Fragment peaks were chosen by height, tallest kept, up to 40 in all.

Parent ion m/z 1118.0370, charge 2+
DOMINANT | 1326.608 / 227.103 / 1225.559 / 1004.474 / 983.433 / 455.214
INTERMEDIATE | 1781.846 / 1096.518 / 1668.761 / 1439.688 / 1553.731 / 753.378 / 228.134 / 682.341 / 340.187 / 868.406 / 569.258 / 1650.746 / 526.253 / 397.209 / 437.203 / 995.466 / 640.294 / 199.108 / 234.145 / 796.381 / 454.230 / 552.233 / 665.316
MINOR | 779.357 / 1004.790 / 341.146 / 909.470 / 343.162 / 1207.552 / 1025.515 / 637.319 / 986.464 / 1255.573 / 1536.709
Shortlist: {"INPELDNLTEIDDLNEYSK": "99%"}
Mods: none
Explained intensity: 95%
Bond coverage: 15 of 18
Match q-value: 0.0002
Protein match: Protein MON2 (MON2, P48563)
Protein positions: 1415-1433
Species: Saccharomyces cerevisiae
Neutral mass: 2234.059 Da
Residues whose order the peaks leave open: I1-N2, P3-E4, S18-K19
Matched peaks: 199.108 -> int PE-CO | 227.103 -> int PE | 228.134 -> b2 | 234.145 -> y2 | 340.187 -> int PEL | 341.146 -> int NPE | 343.162 -> int LDN | 397.209 -> y3 | 437.203 -> b4-NH3 | 454.230 -> b4 | 455.214 -> int PELD | 526.253 -> y4 | 569.258 -> int PELDN | 640.294 -> y5 | 665.316 -> b6-NH3 | 682.341 -> b6 | 753.378 -> y6 | 779.357 -> b7-NH3 | 796.381 -> b7 | 868.406 -> y7 | 909.470 -> b8 | 983.433 -> y8 | 995.466 -> y17-H2O 2+ | 1004.474 -> y17 2+ | 1096.518 -> y9 | 1207.552 -> y10-H2O | 1225.559 -> y10 | 1326.608 -> y11 | 1439.688 -> y12 | 1536.709 -> y13-NH3 | 1553.731 -> y13 | 1650.746 -> y14-H2O | 1668.761 -> y14 | 1781.846 -> y15

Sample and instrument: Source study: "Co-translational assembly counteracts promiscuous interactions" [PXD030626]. The sample was obtained from Saccharomyces cerevisiae. Recorded for this sample: material: affinity pull-down eluate. Protease for the digest: trypsin. For these measurements the instrument was Orbitrap Fusion Lumos. The peak lists were processed by MaxQuant, which moves fragments of known charge to their 1+ m/z.